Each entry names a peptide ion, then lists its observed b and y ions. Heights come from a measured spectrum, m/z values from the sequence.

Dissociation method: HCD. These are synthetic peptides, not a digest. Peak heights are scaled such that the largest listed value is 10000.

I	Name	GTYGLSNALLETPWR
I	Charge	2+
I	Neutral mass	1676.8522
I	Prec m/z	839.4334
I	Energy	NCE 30
m/z | Height | annotation
--- | --- | ---
175.119 | 1194 | y(1)
379.161 | 2130 | b(4)
458.251 | 5059 | y(3)
492.245 | 361 | b(5)
559.299 | 5449 | y(4)
688.341 | 5054 | y(5)
764.357 | 469 | b(8)
801.425 | 7031 | y(6)
810.923 | 339 | y(14)++
877.441 | 397 | b(9)
914.509 | 5894 | y(7)
985.547 | 4033 | y(8)
1099.589 | 5020 | y(9)
1186.621 | 10000 | y(10)
1299.706 | 1616 | y(11)
1356.727 | 2406 | y(12)

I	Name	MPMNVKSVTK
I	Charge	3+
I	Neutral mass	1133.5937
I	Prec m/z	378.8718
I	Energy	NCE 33
m/z | Height | annotation
--- | --- | ---
147.113 | 8047 | y(1)
229.101 | 6987 | b(2)
248.160 | 8223 | y(2)
281.682 | 281 | y(5)++
331.216 | 216 | y(6)++
347.229 | 1724 | y(3)
360.141 | 253 | b(3)
388.237 | 1743 | y(7)++
434.261 | 9541 | y(4)
453.758 | 4421 | y(8)++
474.184 | 366 | b(4)
502.284 | 6968 | y(9)++
562.356 | 6494 | y(5)
573.252 | 166 | b(5)
661.424 | 3652 | y(6)
775.467 | 10000 | y(7)
906.508 | 5884 | y(8)

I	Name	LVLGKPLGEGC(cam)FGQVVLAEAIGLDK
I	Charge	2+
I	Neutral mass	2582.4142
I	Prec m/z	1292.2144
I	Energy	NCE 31
m/z | Height | annotation
--- | --- | ---
213.160 | 8662 | b(2)
262.140 | 2123 | y(2)
326.244 | 3687 | b(3)
375.224 | 1448 | y(3)
383.265 | 2256 | b(4)
432.245 | 10000 | y(4)
511.360 | 4756 | b(5)
545.329 | 4226 | y(5)
608.413 | 1332 | b(6)
616.366 | 5283 | y(6)
721.497 | 2163 | b(7)
728.884 | 1090 | b(14)++
745.409 | 3406 | y(7)
778.419 | 1915 | b(15)++
816.446 | 4182 | y(8)
907.561 | 1875 | b(9)
929.530 | 5166 | y(9)
1028.599 | 3818 | y(10)
1037.038 | 2881 | y(20)++
1101.085 | 1328 | y(21)++
1127.667 | 1165 | y(11)
1129.596 | 2739 | y(22)++
1186.138 | 3813 | y(23)++
1271.682 | 773 | b(12)
1312.747 | 1780 | y(13)
1328.703 | 1564 | b(13)
1456.762 | 993 | b(14)
1459.816 | 1146 | y(14)
1555.830 | 1617 | b(15)
1654.899 | 1224 | b(16)
1676.868 | 2338 | y(16)
1862.932 | 1116 | y(18)
1976.016 | 760 | y(19)

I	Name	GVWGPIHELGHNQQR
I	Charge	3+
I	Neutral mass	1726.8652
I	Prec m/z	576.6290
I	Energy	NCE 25
m/z | Height | annotation
--- | --- | ---
157.097 | 1554 | b(2)
175.119 | 228 | y(1)
341.673 | 266 | y(5)++
343.176 | 719 | b(3)
370.183 | 189 | y(6)++
400.198 | 1066 | b(4)
426.725 | 160 | y(7)++
431.236 | 117 | y(3)
491.247 | 143 | y(8)++
545.279 | 675 | y(4)
559.776 | 947 | y(9)++
592.304 | 163 | b(11)++
649.325 | 96 | b(12)++
664.845 | 4149 | y(11)++
682.338 | 182 | y(5)
693.355 | 10000 | y(12)++
739.359 | 274 | y(6)
777.384 | 126 | b(14)++
786.395 | 9970 | y(13)++
835.929 | 227 | y(14)++
852.443 | 249 | y(7)
876.436 | 104 | b(8)
981.486 | 150 | y(8)
1046.542 | 113 | b(10)
1118.545 | 158 | y(9)

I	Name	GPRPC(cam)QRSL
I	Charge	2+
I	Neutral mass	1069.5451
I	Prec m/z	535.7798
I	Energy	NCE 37
m/z | Height | annotation
--- | --- | ---
155.081 | 1024 | b(2)
219.134 | 963 | y(2)
311.183 | 3003 | b(3)
380.692 | 1140 | y(6)++
426.716 | 2944 | b(7)++
568.266 | 1152 | b(5)
696.325 | 1334 | b(6)
760.377 | 10000 | y(6)

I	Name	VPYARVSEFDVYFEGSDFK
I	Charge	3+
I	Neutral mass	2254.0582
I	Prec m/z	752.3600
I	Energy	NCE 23
m/z | Height | annotation
--- | --- | ---
147.113 | 389 | y(1)
197.128 | 1398 | b(2)
294.181 | 1735 | y(2)
360.192 | 114 | b(3)
409.208 | 334 | y(3)
415.190 | 837 | y(7)++
451.740 | 320 | b(8)++
496.240 | 175 | y(4)
496.722 | 2366 | y(8)++
525.274 | 634 | b(9)++
546.256 | 445 | y(9)++
553.262 | 3225 | y(5)
582.788 | 10000 | b(10)++
587.330 | 122 | b(5)
603.769 | 93 | y(10)++
632.322 | 5059 | b(11)++
677.304 | 341 | y(11)++
682.304 | 4133 | y(6)
686.398 | 153 | b(6)
713.854 | 2903 | b(12)++
773.430 | 150 | b(7)
787.388 | 846 | b(13)++
829.373 | 7954 | y(7)
851.909 | 998 | b(14)++
880.420 | 355 | b(15)++
902.473 | 714 | b(8)
912.926 | 125 | y(15)++
948.444 | 677 | y(16)++
981.449 | 429 | b(17)++
992.436 | 7939 | y(8)
1029.976 | 3779 | y(17)++
1049.542 | 494 | b(9)
1054.984 | 109 | b(18)++
1078.502 | 2920 | y(18)++
1091.504 | 1271 | y(9)
1164.568 | 2952 | b(10)
1206.531 | 600 | y(10)
1263.637 | 2449 | b(11)
1353.600 | 122 | y(11)
1426.700 | 403 | b(12)

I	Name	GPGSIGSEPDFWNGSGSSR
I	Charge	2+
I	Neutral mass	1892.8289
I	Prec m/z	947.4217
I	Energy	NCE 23
m/z | Height | annotation
--- | --- | ---
155.081 | 176 | b(2)
175.119 | 231 | y(1)
212.103 | 172 | b(3)
262.151 | 239 | y(2)
299.135 | 503 | b(4)
349.183 | 217 | y(3)
406.204 | 856 | y(4)
412.219 | 2391 | b(5)
469.241 | 455 | b(6)
493.237 | 228 | y(5)
550.258 | 1130 | y(6)
556.273 | 672 | b(7)
664.301 | 1354 | y(7)
685.315 | 5254 | b(8)
798.358 | 1639 | y(15)++
841.874 | 428 | y(16)++
850.380 | 1605 | y(8)
870.385 | 1024 | y(17)++
897.395 | 1667 | b(10)
918.911 | 431 | y(18)++
997.449 | 2137 | y(9)
1044.463 | 941 | b(11)
1112.476 | 187 | y(10)
1209.528 | 10000 | y(11)
1230.543 | 448 | b(12)
1338.571 | 1261 | y(12)
1344.585 | 434 | b(13)
1425.603 | 1000 | y(13)
1482.624 | 3267 | y(14)

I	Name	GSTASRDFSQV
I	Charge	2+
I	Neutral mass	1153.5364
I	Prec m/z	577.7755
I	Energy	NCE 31
m/z | Height | annotation
--- | --- | ---
118.086 | 2474 | y(1)
145.061 | 1313 | b(2)
246.108 | 501 | b(3)
246.145 | 1985 | y(2)
317.146 | 665 | b(4)
333.177 | 938 | y(3)
376.190 | 66 | y(6)++
404.178 | 202 | b(5)
411.691 | 352 | b(8)++
455.207 | 693 | b(9)++
505.749 | 204 | y(9)++
519.236 | 461 | b(10)++
549.265 | 390 | y(10)++
560.279 | 1923 | b(6)
675.306 | 2837 | b(7)
751.373 | 1083 | y(6)
822.374 | 6084 | b(8)
838.405 | 5854 | y(7)
909.406 | 10000 | b(9)
1010.490 | 1896 | y(9)
1037.465 | 3591 | b(10)

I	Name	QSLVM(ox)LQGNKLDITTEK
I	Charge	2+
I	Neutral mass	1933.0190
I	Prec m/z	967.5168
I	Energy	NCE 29
m/z | Height | annotation
--- | --- | ---
147.113 | 3157 | y(1)
216.098 | 4495 | b(2)
276.155 | 2377 | y(2)
329.182 | 9126 | b(3)
377.203 | 7739 | y(3)
428.250 | 3459 | b(4)
478.251 | 10000 | y(4)
575.286 | 2394 | b(5)
591.335 | 8047 | y(5)
680.378 | 2443 | y(12)++
688.370 | 2808 | b(6)
706.362 | 3374 | y(6)
753.895 | 1661 | y(13)++
803.429 | 3271 | y(14)++
819.446 | 2998 | y(7)
873.450 | 1962 | b(8)
903.487 | 4861 | y(16)++
947.541 | 1882 | y(8)
1118.605 | 8467 | y(10)
1246.664 | 4741 | y(11)
1359.748 | 5825 | y(12)
1506.783 | 3638 | y(13)

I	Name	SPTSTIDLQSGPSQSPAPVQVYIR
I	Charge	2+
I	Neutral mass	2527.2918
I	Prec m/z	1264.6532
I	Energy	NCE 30
m/z | Height | annotation
--- | --- | ---
175.119 | 2598 | y(1)
185.092 | 739 | b(2)
286.140 | 966 | b(3)
288.203 | 1201 | y(2)
373.172 | 641 | b(4)
451.266 | 4719 | y(3)
474.219 | 2128 | b(5)
550.335 | 1873 | y(4)
587.304 | 1365 | b(6)
678.393 | 3081 | y(5)
702.330 | 5049 | b(7)
777.462 | 341 | y(6)
815.415 | 2097 | b(8)
874.515 | 8579 | y(7)
943.473 | 1873 | b(9)
945.552 | 948 | y(8)
1030.505 | 934 | b(10)
1042.604 | 10000 | y(9)
1087.527 | 546 | b(11)
1129.636 | 5981 | y(10)
1257.695 | 1010 | y(11)
1344.727 | 445 | y(12)
1399.670 | 154 | b(14)
1441.780 | 4016 | y(13)
1486.702 | 201 | b(15)
1498.801 | 5220 | y(14)
1585.833 | 5688 | y(15)
1713.892 | 1562 | y(16)
1826.976 | 693 | y(17)
1942.003 | 734 | y(18)

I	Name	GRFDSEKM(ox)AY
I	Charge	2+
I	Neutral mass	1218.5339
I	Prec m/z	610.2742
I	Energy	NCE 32
m/z | Height | annotation
--- | --- | ---
182.081 | 2338 | y(1)
214.130 | 416 | b(2)
253.118 | 1064 | y(2)
361.198 | 108 | b(3)
400.154 | 959 | y(3)
410.701 | 278 | b(7)++
476.225 | 2280 | b(4)
484.219 | 1808 | b(8)++
519.737 | 3052 | b(9)++
528.249 | 341 | y(4)
563.257 | 873 | b(5)
692.300 | 3958 | b(6)
744.323 | 122 | y(6)
820.395 | 10000 | b(7)
967.430 | 305 | b(8)

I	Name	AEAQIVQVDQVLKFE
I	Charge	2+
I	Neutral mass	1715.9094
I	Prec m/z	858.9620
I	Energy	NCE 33
m/z | Height | annotation
--- | --- | ---
148.060 | 649 | y(1)
201.087 | 10000 | b(2)
272.124 | 4092 | b(3)
295.129 | 3557 | y(2)
400.183 | 7324 | b(4)
423.224 | 7178 | y(3)
513.267 | 3713 | b(5)
536.308 | 2908 | y(4)
612.335 | 1719 | b(6)
635.376 | 922 | y(5)
740.394 | 947 | b(7)
763.435 | 873 | y(6)
839.462 | 881 | b(8)
878.462 | 1707 | y(7)
954.489 | 290 | b(9)
977.530 | 1505 | y(8)
1082.548 | 463 | b(10)
1105.589 | 2189 | y(9)
1181.616 | 609 | b(11)
1204.657 | 3530 | y(10)
1294.700 | 105 | b(12)
1317.741 | 1497 | y(11)
1445.800 | 227 | y(12)
1516.837 | 244 | y(13)

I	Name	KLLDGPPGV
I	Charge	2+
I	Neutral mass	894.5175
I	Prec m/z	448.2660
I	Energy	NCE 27
m/z | Height | annotation
--- | --- | ---
118.086 | 2666 | y(1)
175.108 | 211 | y(2)
242.186 | 638 | b(2)
264.163 | 87 | b(5)++
272.160 | 8555 | y(3)
312.689 | 2338 | b(6)++
355.270 | 2405 | b(3)
361.216 | 843 | b(7)++
369.213 | 3723 | y(4)
389.727 | 428 | b(8)++
426.235 | 2263 | y(5)
470.297 | 2681 | b(4)
527.319 | 10000 | b(5)
541.262 | 1003 | y(6)
624.372 | 8291 | b(6)
654.346 | 722 | y(7)
721.424 | 154 | b(7)
767.430 | 145 | y(8)
778.446 | 7959 | b(8)

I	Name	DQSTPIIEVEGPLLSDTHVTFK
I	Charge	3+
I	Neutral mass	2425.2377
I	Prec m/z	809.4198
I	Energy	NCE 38
m/z | Height | annotation
--- | --- | ---
147.113 | 1254 | y(1)
244.093 | 10000 | b(2)
294.181 | 1437 | y(2)
331.125 | 1625 | b(3)
395.229 | 2373 | y(3)
432.173 | 241 | b(4)
494.297 | 1635 | y(4)
524.277 | 359 | y(9)++
629.346 | 339 | y(11)++
631.356 | 2030 | y(5)
642.309 | 338 | b(6)
657.856 | 398 | y(12)++
732.404 | 2135 | y(6)
847.431 | 775 | y(7)
934.463 | 3999 | y(8)
1047.547 | 1672 | y(9)
1160.631 | 672 | y(10)
1257.684 | 1779 | y(11)
1314.705 | 2903 | y(12)
1443.748 | 1516 | y(13)
1542.816 | 1017 | y(14)
1671.859 | 399 | y(15)